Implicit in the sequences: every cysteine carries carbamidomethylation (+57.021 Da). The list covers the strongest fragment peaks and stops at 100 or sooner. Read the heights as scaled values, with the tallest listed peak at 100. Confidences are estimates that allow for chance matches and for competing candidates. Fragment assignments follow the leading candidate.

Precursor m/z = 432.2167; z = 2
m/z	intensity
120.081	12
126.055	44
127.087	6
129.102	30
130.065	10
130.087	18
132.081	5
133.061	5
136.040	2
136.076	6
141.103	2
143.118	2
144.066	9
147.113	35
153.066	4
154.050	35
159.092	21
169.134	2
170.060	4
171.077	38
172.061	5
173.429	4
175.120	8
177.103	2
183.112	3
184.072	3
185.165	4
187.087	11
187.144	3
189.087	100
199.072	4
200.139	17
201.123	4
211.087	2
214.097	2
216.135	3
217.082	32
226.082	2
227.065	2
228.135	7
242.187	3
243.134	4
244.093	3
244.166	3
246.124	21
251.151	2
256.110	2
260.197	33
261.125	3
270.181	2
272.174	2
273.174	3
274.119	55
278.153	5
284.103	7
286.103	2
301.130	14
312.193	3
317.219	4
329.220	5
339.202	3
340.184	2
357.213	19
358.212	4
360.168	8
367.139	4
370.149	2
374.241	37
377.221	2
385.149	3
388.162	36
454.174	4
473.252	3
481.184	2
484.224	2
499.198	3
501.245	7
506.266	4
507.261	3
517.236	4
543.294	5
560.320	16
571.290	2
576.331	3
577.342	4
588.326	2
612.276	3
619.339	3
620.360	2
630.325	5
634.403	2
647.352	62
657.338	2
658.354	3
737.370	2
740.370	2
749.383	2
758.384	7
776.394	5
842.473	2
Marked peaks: y1 (147.113), y2 (260.197), y3 (374.241), y4 (560.320), y5 (647.352), y6 (776.394), b2 (217.082), y1-H2O (129.102), y1-NH3 (130.087), y2-H2O (242.187), y3-NH3 (357.213), y4-NH3 (543.294), y5-NH3 (630.325), y6-H2O (758.384), b2-H2O (199.072), b3-H2O (286.103), a2 (189.087), int NL-CO (200.139), int NL (228.135), int SW-CO (246.124), int SW-H2O (256.110), int SW (274.119), int WN (301.130), int SWN-H2O (370.149), int SWN (388.162), int SWNL (501.245), Imm-W (159.092)
Peptide candidates:
1. SESWNLK, probability 99%
Chemical formula: C38H58N10O13 | Theoretical neutral mass: 862.4185 Da | Mass error: +0.4 ppm | Share of listed intensity explained: 62% | Backbone bonds with an ion: 6 of 6 | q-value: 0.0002 | Order not shown by the fragments: none

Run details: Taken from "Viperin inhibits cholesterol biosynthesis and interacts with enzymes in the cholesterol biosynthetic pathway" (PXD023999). The sample was sourced from Homo sapiens. Conditions of this sample: strain: HEK293T; material: cells; genotype: 3x-FLAG-viperin overexpression; treatment: anti-FLAG pull-down; extract: anti-FLAG immunoprecipitation. The proteins had been digested by trypsin. These are HCD spectra acquired on Orbitrap Fusion.